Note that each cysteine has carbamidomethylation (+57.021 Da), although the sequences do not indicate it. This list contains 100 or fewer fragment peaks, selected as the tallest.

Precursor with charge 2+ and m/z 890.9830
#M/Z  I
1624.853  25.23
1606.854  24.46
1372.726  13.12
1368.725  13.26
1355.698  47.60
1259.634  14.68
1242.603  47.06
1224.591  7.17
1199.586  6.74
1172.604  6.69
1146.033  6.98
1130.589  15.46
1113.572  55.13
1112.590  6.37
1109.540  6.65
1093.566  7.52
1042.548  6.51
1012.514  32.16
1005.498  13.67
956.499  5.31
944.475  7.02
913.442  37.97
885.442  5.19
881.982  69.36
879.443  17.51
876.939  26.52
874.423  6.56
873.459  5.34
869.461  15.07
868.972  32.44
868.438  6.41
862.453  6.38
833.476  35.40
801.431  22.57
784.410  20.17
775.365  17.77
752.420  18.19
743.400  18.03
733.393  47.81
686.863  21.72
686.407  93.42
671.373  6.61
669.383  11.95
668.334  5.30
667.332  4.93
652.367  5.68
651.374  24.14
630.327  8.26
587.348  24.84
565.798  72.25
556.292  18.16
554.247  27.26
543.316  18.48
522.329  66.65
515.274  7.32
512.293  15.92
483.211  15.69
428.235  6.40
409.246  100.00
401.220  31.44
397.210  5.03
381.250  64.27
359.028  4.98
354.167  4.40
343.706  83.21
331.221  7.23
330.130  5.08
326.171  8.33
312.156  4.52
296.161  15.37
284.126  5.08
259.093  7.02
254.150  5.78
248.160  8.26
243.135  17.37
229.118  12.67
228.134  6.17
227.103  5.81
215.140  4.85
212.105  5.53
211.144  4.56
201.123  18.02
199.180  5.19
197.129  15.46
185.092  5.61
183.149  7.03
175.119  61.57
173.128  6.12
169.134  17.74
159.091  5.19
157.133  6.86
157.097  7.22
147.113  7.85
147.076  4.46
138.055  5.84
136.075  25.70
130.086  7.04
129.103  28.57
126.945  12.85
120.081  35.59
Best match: [-17.0265]-QIAILETVEDIQNRR
Estimated confidence: 0.99
Modifications: cyclisation to pyroglutamate on the N-terminus
Formula: C76H129N23O26
Precursor mass error: +2.0 ppm
Matched intensity: 59%
Source protein: Spectrin alpha chain, non-erythrocytic 1 (Sptan1, A0A2B4S4N9)
Labelled peaks: 175.119 (y1), 331.221 (y2), 686.407 (y5), 801.431 (y6), 515.274 (y8(2+)), 1130.589 (y9), 565.798 (y9(2+)), 1259.634 (y10), 630.327 (y10(2+)), 1372.726 (y11), 686.863 (y11(2+)), 743.400 (y12(2+)), 296.161 (b3), 409.246 (b4), 522.329 (b5), 651.374 (b6), 752.420 (b7), 1606.854 (b14), 428.235 (y3-17), 556.292 (y4-17), 669.383 (y5-17), 784.410 (y6-17), 913.442 (y7-17), 1012.514 (y8-17), 1112.590 (y9-18), 1113.572 (y9-17), 1242.603 (y10-17), 1355.698 (y11-17), 833.476 (b8-18), 197.129 (a2), 381.250 (a4), 881.982 (p-18(2+)), 173.128 (internal-TV-28), 201.123 (internal-TV), 215.140 (internal-LE-28), 229.118 (internal-VE), 243.135 (internal-LE), 512.293 (internal-IQNR)

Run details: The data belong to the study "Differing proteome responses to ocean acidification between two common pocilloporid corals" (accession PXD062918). The sample was obtained from Stylophora pistillata. Sample details: material: whole body tissue; treatment: seawater pCO2 ~940 ppm; time: 62 days; medium: seawater at 28 C; method: Q Exactive HF, label-free. Proteolysis was carried out with trypsin. Peptides were fragmented with HCD.